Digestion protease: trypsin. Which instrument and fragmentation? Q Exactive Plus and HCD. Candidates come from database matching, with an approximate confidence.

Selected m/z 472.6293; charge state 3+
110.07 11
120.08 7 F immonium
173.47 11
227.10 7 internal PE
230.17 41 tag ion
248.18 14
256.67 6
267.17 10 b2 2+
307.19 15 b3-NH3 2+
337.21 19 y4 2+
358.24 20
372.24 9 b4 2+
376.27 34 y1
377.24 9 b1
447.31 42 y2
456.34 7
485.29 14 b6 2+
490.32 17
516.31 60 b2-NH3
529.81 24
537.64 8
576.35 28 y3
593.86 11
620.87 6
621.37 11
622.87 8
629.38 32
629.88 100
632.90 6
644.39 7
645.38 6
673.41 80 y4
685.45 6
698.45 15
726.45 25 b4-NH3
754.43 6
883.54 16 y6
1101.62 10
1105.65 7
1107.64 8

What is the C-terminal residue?
Lysine, written K.

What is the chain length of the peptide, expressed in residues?
Length: 8 residues.

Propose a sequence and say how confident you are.
(+229.16)-FRPLPEAK(+229.16)
Certainty: firm
Other candidates: none close